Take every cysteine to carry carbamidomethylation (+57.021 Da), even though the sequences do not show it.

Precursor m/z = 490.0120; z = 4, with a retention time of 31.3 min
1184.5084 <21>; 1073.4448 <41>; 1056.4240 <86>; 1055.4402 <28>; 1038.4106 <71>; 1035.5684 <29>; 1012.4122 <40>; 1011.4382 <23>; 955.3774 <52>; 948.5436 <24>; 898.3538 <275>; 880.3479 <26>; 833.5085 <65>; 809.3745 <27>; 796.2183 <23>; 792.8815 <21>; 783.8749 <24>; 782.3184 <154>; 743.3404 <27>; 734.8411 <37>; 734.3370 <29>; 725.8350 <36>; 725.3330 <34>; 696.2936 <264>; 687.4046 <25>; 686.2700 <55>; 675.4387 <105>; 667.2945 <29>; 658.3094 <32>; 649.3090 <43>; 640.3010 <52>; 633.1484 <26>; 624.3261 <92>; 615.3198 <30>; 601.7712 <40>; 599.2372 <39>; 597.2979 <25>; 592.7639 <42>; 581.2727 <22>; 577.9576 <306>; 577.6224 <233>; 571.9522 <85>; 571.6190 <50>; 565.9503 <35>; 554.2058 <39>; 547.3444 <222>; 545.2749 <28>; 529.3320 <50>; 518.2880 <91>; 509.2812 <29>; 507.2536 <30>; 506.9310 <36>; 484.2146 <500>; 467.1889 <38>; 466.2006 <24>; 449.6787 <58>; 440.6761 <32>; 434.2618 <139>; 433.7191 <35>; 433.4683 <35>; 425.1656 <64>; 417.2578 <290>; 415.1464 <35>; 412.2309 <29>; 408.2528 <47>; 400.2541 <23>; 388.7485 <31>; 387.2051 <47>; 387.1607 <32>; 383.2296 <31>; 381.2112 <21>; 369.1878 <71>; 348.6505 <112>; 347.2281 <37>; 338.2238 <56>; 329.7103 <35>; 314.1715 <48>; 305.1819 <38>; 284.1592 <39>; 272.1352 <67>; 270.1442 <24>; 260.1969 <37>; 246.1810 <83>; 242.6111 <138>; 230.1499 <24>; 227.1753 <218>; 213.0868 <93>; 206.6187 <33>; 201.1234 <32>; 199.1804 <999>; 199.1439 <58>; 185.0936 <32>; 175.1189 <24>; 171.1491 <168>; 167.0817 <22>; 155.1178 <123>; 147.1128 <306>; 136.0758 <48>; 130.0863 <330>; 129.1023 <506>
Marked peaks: y1 = 147.1128 | y2 = 246.1810 | y3 = 347.2281 | y4 = 434.2618 | y5 = 547.3444 | y6 = 675.4387 | y6²⁺ = 338.2238 | y7²⁺ = 388.7485 | y8 = 833.5085 | y8²⁺ = 417.2578 | y9 = 948.5436 | y10 = 1035.5684 | y10²⁺ = 518.2880 | y12²⁺ = 624.3261 | y14³⁺ = 506.9310 | y15³⁺ = 545.2749 | y16³⁺ = 577.6224 | y16⁴⁺ = 433.4683 | y17³⁺ = 615.3198 | b2 = 227.1753 | y1-H2O = 129.1023 | y1-NH3 = 130.0863 | y5-H2O = 529.3320 | y6-NH3²⁺ = 329.7103 | y8-H2O²⁺ = 408.2528 | y10-H2O²⁺ = 509.2812 | a2 = 199.1804 | internal PD-CO = 185.0936 | internal IS = 201.1234 | internal PD = 213.0868 | internal TK = 230.1499 | internal DR = 272.1352 | internal PDR = 369.1878 | internal DRD = 387.1607 | internal GTKI = 400.2541 | internal DPDS = 415.1464 | internal PDRD = 484.2146 | internal PDRDPD = 696.2936 | y16⁴⁺+i = 433.7191 | y16³⁺+i = 577.9576
Proposed peptides: {"LLPDRDPDSDGTKISTVK": "confident, 99%"}
Modified residues: none | Elemental formula: C83H141N23O31 | Theoretical neutral mass: 1956.0164 Da | Intensity explained: 65% | Neutral mass: 1956.019 Da

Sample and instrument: Biological source: Homo sapiens. For these spectra the fragmentation method was HCD.